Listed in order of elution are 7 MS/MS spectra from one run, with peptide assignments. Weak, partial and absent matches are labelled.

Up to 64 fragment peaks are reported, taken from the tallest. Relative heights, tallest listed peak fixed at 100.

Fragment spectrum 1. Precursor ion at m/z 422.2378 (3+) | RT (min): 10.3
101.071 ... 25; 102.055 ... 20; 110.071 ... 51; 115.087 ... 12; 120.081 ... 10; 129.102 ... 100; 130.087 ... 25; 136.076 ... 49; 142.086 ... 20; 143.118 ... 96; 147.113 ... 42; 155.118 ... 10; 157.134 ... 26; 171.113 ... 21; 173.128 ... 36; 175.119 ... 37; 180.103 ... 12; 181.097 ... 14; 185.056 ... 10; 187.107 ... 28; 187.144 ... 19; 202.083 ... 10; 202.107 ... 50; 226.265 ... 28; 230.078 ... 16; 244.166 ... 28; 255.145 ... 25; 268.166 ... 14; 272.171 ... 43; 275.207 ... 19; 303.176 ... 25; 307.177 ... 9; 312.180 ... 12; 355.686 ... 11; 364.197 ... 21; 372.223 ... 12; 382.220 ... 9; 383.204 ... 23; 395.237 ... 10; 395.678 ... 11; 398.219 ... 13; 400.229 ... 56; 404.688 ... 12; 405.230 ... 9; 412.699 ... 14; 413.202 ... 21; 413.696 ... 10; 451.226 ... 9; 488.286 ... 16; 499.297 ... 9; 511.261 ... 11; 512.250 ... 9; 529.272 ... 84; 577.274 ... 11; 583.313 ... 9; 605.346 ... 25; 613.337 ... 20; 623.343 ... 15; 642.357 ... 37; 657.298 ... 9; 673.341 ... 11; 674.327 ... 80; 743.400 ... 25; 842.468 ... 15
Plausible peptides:
#1 VK[Carboxymethyl]HVTLEQPR | fair
Observed mass: 1263.692 Da
Assigned peaks: 101.071 (imm(Q)), 102.055 (imm(E)), 110.071 (imm(H)), 175.119 (y1+), 255.145 (y2-NH3+), 268.166 (b2-H2O+), 272.171 (y2+), 303.176 (b5-H2O++), 312.180 (b5++), 382.220 (y3-H2O+), 383.204 (y3-NH3+), 395.237 (a3+), 400.229 (y3+), 405.230 (b3-H2O+), 511.261 (y4-H2O+), 512.250 (y4-NH3+), 529.272 (y4+), 583.313 (y9++), 605.346 (b5-H2O+), 623.343 (b5+), 642.357 (y5+), 743.400 (y6+), 842.468 (y7+)

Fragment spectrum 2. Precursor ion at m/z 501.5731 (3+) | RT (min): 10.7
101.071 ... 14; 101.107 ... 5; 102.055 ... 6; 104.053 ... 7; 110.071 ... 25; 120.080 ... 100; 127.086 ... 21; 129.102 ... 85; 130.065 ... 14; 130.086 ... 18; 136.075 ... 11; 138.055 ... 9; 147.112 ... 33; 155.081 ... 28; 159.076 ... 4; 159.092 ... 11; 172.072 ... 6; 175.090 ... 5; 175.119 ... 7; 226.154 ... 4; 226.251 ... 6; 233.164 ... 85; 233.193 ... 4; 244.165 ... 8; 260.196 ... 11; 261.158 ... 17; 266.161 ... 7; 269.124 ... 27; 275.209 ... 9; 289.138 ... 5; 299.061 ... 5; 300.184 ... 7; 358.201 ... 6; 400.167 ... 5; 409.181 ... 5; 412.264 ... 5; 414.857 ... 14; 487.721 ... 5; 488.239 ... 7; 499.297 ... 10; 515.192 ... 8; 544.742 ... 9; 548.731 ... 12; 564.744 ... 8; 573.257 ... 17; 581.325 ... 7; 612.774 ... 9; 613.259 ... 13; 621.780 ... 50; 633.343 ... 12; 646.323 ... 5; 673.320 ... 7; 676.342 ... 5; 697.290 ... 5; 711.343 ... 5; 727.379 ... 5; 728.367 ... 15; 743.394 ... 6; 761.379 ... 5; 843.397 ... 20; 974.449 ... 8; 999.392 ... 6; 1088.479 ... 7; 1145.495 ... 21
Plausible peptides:
#1 IFPGNMDNN[Deamidated]SHKK | fair
#2 IFPGNMDN[Deamidated]NSHKK | speculative
Too few site-determining ions to place the modification firmly.
Observed mass: 1501.697 Da
Assigned peaks (top candidate): 101.107 (imm(K)), 104.053 (imm(M)), 110.071 (imm(H)), 120.080 (imm(F)), 127.086 (internal PG-CO), 129.102 (y1-H2O+), 130.086 (y1-NH3+), 147.112 (y1+), 155.081 (internal PG), 172.072 (internal GN), 233.164 (a2+), 261.158 (b2+), 266.161 (internal HK), 269.124 (internal PGN), 275.209 (y2+), 400.167 (internal PGNM), 412.264 (y3+), 414.857 (y11+++), 487.721 (y8++), 499.297 (y4+), 515.192 (internal PGNMD), 544.742 (y9++), 564.744 (y10-NH3++), 573.257 (y10++), 612.774 (y11-H2O++), 613.259 (y11-NH3++), 621.780 (y11++), 711.343 (y6-NH3+), 728.367 (y6+), 843.397 (y7+), 974.449 (y8+), 1088.479 (y9+), 1145.495 (y10+)

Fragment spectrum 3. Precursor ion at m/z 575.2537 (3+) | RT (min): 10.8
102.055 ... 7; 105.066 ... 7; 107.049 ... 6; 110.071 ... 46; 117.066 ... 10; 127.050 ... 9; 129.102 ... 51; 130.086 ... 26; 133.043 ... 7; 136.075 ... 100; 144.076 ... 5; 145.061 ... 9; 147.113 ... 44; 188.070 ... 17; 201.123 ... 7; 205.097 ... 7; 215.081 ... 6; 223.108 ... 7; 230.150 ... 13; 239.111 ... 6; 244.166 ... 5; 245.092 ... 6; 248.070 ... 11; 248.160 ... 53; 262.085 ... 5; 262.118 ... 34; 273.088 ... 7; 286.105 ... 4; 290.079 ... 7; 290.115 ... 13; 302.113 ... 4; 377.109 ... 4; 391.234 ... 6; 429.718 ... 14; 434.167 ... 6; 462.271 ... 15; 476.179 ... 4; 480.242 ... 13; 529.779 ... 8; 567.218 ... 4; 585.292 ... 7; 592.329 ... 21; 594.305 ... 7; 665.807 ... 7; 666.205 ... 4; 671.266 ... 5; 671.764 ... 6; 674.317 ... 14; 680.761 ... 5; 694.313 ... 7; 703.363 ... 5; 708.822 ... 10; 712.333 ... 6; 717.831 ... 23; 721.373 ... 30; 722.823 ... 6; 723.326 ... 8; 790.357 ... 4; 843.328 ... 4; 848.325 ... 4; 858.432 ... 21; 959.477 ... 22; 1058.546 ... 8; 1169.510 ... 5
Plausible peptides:
#1 GSYS[Dehydrated]C[Carbamidomethyl]EVTHEGSTVTK | fair
#2 GSYSC[Carbamidomethyl]E[Dehydrated]VTHEGSTVTK | speculative
#3 GS[Dehydrated]YSC[Carbamidomethyl]EVTHEGSTVTK | speculative
Too few site-determining ions to place the modification firmly.
Observed mass: 1722.739 Da
Assigned peaks (top candidate): 102.055 (imm(E)), 110.071 (imm(H)), 117.066 (a2+), 127.050 (b2-H2O+), 129.102 (y1-H2O+), 130.086 (y1-NH3+), 133.043 (imm(C(cam))), 136.075 (imm(Y)), 145.061 (b2+), 147.113 (y1+), 201.123 (internal VT), 230.150 (y2-H2O+), 239.111 (internal TH), 248.160 (y2+), 262.085 (internal C[Carbamidomethyl]E-CO), 290.079 (internal C[Carbamidomethyl]E), 290.115 (b3-H2O+), 429.718 (y8++), 480.242 (y9++), 529.779 (y10++), 585.292 (y11-H2O++), 592.329 (y6+), 665.807 (y12-NH3++), 674.317 (y12++), 703.363 (y7-H2O+), 708.822 (y13++), 721.373 (y7+), 790.357 (y14++), 848.325 (b8-H2O+), 858.432 (y8+), 959.477 (y9+), 1058.546 (y10+)

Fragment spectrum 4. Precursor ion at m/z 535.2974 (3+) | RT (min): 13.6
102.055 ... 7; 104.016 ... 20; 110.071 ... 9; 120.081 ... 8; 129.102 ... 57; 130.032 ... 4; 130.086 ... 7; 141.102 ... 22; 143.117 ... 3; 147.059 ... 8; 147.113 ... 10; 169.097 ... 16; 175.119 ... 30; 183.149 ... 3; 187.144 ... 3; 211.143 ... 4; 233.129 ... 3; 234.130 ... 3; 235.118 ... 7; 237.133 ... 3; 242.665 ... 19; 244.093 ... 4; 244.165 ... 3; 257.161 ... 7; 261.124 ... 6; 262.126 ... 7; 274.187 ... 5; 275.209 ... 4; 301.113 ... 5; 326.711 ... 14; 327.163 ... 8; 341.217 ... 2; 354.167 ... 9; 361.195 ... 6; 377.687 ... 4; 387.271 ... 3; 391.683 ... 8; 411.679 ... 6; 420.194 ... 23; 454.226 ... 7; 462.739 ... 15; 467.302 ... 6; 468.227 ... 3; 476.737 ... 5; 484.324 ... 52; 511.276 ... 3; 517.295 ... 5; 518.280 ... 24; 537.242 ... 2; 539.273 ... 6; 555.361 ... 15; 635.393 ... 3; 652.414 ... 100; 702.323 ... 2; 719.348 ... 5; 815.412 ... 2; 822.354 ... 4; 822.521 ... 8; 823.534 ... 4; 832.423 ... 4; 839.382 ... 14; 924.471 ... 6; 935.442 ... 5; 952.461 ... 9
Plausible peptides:
#1 C[Carbamidomethyl]K[Methyl]VHNEGLPAPIVR | good
Chemical formula: C70H118N22O19S
Error: +2.5 ppm
Matched intensity: 63%
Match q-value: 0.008
Observed mass: 1602.870 Da
Assigned peaks: 102.055 (imm(E)), 110.071 (imm(H)), 141.102 (internal PA-CO), 169.097 (internal PA), 175.119 (y1+), 183.149 (internal LP-CO), 211.143 (internal LP), 237.133 (internal VH), 242.665 (y4++), 244.093 (internal NE), 257.161 (y2-NH3+), 274.187 (y2+), 301.113 (internal NEG), 326.711 (y6++), 327.163 (b5++), 387.271 (y3+), 391.683 (b6++), 411.679 (b7-NH3++), 420.194 (b7++), 467.302 (y4-NH3+), 468.227 (b8-NH3++), 476.737 (b8++), 484.324 (y4+), 539.273 (b4+), 555.361 (y5+), 635.393 (y6-NH3+), 652.414 (y6+), 822.354 (b7-NH3+), 822.521 (y8+), 839.382 (b7+), 924.471 (a8+), 935.442 (b8-NH3+), 952.461 (b8+)

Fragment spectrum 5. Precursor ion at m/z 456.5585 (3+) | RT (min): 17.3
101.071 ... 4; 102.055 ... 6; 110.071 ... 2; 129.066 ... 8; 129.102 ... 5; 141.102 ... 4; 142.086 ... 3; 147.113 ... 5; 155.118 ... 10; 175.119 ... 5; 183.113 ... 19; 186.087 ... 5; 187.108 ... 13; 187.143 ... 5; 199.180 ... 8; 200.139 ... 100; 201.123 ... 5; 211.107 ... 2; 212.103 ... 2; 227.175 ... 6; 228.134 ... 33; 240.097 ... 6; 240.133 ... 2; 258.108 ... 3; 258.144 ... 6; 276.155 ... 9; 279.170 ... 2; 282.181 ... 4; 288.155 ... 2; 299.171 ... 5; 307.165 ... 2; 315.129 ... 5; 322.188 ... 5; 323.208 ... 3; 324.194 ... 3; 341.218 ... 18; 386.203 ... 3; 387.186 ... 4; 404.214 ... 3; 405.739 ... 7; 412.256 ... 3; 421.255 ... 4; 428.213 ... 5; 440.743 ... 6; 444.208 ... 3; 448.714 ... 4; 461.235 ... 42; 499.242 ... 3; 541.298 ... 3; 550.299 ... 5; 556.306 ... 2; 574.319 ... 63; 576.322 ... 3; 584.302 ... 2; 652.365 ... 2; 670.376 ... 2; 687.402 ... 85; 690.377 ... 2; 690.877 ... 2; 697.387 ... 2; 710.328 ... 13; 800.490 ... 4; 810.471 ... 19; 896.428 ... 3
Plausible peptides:
#1 EQLTK[Carboxymethyl]C[Carbamidomethyl]EVFR | tentative
Observed mass: 1366.654 Da
Assigned peaks: 101.071 (imm(Q)), 102.055 (a1+), 175.119 (y1+), 240.097 (b2-H2O+), 258.108 (b2+), 322.188 (y2+), 421.255 (y3+), 448.714 (y6++), 499.242 (y7++), 550.299 (y4+), 710.328 (y5+), 896.428 (y6+)

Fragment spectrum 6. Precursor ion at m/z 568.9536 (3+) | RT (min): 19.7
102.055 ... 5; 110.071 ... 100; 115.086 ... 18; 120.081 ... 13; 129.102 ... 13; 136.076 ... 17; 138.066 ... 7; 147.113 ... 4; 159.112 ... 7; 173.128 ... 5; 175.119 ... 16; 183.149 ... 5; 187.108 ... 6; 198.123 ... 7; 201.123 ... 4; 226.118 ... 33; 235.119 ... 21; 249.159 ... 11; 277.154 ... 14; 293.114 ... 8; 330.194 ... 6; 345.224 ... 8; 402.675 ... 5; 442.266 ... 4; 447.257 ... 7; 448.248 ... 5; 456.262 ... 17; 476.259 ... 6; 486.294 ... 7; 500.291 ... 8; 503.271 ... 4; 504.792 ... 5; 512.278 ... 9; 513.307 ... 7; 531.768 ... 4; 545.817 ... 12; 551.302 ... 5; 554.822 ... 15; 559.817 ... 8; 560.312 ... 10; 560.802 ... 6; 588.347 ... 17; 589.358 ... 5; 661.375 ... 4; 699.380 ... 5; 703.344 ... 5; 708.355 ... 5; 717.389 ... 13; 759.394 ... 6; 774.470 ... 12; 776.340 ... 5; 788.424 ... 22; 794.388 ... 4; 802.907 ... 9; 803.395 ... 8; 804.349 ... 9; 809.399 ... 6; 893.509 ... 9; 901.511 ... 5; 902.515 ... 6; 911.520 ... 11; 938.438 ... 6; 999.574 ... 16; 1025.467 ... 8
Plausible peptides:
#1 VSLVEDHIAEGSVAVR, carrying an aluminium ion in place of three protons (+23.958 Da) at an undetermined site | good
Observed mass: 1703.839 Da
Assigned peaks: 102.055 (imm(E)), 110.071 (imm(H)), 159.112 (a2+), 175.119 (y1+), 187.108 (b2+), 345.224 (y3+), 402.675 (b7++), 588.347 (y6+), 699.380 (y7-H2O+), 717.389 (y7+), 788.424 (y8+), 794.388 (y15-H2O++), 803.395 (y15++), 804.349 (b7+), 901.511 (y9+)

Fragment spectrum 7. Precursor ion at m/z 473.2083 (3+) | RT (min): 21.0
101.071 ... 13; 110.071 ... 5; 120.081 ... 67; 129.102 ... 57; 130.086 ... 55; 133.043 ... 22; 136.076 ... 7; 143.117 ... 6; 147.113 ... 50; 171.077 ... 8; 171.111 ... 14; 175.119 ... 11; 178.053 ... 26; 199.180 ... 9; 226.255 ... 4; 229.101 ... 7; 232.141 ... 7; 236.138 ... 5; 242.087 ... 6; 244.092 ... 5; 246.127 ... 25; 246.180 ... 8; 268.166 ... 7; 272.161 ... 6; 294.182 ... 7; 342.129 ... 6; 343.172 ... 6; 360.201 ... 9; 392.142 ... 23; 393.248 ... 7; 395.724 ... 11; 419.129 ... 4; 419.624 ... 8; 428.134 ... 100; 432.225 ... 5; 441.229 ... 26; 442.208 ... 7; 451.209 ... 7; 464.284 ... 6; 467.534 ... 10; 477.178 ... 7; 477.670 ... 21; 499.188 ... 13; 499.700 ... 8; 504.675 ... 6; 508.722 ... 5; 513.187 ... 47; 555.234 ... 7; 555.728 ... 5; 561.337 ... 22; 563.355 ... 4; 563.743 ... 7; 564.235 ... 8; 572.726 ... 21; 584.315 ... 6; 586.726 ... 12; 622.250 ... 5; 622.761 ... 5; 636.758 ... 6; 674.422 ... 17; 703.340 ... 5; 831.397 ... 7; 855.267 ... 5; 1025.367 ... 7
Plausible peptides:
#1 C[Carbamidomethyl]LQDGAGDVAFVK plus a calcium ion in place of two protons (+37.947 Da), site not determined | good
Observed mass: 1416.603 Da
Assigned peaks: 101.071 (imm(Q)), 120.081 (imm(F)), 129.102 (y1-H2O+), 130.086 (y1-NH3+), 133.043 (a1+), 147.113 (y1+), 244.092 (internal DGA), 246.127 (a2+), 246.180 (y2+), 393.248 (y3+), 442.208 (y9-H2O++), 451.209 (y9++), 464.284 (y4+), 467.534 (parent-NH3+++), 508.722 (y10++), 563.355 (y5+), 563.743 (y11-H2O++), 564.235 (y11-NH3++), 855.267 (b8+), 1025.367 (b10+)

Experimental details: The proteins underwent trypsin digestion. Tandem mass spectra were obtained on Orbitrap Exploris 480.